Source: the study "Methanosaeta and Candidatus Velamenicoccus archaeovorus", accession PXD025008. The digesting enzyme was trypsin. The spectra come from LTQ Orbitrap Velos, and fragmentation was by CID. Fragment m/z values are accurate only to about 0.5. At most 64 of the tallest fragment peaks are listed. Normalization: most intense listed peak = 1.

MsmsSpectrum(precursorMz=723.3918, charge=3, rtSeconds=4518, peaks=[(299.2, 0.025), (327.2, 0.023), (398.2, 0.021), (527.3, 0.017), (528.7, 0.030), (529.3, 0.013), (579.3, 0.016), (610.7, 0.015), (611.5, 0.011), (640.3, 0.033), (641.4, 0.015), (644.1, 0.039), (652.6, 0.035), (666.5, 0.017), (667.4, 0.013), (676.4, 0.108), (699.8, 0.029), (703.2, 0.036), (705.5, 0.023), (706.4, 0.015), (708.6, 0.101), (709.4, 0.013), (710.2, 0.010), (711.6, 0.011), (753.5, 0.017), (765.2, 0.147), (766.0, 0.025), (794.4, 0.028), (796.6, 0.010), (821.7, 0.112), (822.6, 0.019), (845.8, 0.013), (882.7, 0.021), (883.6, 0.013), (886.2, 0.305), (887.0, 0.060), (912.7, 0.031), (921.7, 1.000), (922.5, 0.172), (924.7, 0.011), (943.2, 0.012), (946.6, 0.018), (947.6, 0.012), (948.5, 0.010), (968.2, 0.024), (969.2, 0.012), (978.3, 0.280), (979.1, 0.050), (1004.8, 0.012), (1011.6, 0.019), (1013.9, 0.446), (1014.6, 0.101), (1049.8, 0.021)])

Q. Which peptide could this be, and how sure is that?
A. {"AAAIAELIEETFDQHGLVLK": "almost certain, 99%"}

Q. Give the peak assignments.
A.
a4: 299.2
b4: 327.2
b5: 398.2
y9^2: 528.7
b7: 640.3
b7 iso1: 641.4
y11^2: 644.1
y17^3: 652.6
y18^3: 676.4
y12^2: 708.6
y13^2: 765.2
y7: 794.4
y14^2: 821.7
b9: 882.7
b9 iso1: 883.6
y15^2: 886.2
y16-H2O^2: 912.7
y16^2: 921.7
y17^2: 978.3
y18^2: 1013.9

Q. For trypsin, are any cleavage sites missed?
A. Missed sites: 0.

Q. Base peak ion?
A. The peak at m/z 921.7 belongs to y16^2, i.e. the last 16 residues (AELIEETFDQHGLVLK), charge 2+.

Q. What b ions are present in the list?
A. b4, b5, b7 and b9.

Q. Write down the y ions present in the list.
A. y7, y9, y11, y12, y13, y14, y15, y16, y17 and y18.